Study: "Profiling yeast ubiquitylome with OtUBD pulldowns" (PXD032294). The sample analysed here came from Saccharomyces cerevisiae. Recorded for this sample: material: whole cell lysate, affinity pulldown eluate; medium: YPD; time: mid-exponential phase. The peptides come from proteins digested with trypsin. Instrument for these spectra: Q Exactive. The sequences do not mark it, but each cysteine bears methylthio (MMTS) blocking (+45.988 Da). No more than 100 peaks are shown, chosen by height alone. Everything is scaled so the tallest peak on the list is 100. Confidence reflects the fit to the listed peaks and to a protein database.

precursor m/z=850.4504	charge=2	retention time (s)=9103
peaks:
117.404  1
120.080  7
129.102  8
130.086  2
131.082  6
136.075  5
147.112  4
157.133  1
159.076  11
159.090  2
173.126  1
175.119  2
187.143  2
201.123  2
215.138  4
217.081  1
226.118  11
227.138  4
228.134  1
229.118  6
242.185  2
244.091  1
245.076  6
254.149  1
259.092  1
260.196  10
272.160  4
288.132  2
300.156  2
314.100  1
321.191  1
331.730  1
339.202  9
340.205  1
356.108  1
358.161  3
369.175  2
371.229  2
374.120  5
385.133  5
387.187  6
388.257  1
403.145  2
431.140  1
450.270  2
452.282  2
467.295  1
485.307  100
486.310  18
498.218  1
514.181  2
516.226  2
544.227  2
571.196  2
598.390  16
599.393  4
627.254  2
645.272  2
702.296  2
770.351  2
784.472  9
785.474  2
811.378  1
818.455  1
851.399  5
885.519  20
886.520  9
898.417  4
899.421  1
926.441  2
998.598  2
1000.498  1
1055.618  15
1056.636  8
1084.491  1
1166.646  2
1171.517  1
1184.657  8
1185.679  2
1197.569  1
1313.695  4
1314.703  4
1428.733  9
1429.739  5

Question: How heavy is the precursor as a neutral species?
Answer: Take the m/z, subtract 1.00728, multiply what remains by 2, and you get 1698.886 Da.

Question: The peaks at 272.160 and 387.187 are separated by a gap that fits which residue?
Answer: With a residue mass of 115.027, aspartate (D) matches the gap of 115.027.

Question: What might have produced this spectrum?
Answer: SAIDEEGLTWLPQLK
Estimated probability: 0.99
Alternative assignments: nothing close

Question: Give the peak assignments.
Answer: 147.112: y1 | 260.196: y2 | 388.257: y3 | 485.307: y4 | 598.390: y5 | 784.472: y6 | 885.519: y7 | 998.598: y8 | 1055.618: y9 | 1184.657: y10 | 1313.695: y11 | 1428.733: y12 | 159.076: b2 | 272.160: b3 | 387.187: b4 | 516.226: b5 | 645.272: b6 | 702.296: b7 | 129.102: y1-H2O | 130.086: y1-NH3 | 242.185: y2-H2O | 371.229: y3-NH3 | 467.295: y4-H2O | 1166.646: y10-H2O | 254.149: b3-H2O | 369.175: b4-H2O | 498.218: b5-H2O | 627.254: b6-H2O | 898.417: b9-H2O | 1084.491: b10-H2O | 1197.569: b11-H2O | 131.082: a2 | 187.143: int(LT-CO) | 201.123: int(ID-CO) | 215.138: int(LT) | 217.081: int(DE-CO) | 226.118: int(PQ) | 229.118: int(ID) | 245.076: int(DE) | 259.092: int(EE) | 288.132: int(TW) | 300.156: int(AID) | 339.202: int(LPQ) | 356.108: int(DEE-H2O) | 358.161: int(IDE) | 374.120: int(DEE) | 431.140: int(DEEG) | 159.090: immonium W | 340.205: int(LPQ) isotope | 486.310: y4 isotope | 599.393: y5 isotope | 785.474: y6 isotope | 886.520: y7 isotope | 899.421: b9-H2O isotope | 1314.703: y11 isotope | 1429.739: y12 isotope

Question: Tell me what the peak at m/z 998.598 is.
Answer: The peak at m/z 998.598 comes from y8, that is, the last 8 residues (LTWLPQLK), charge 1+.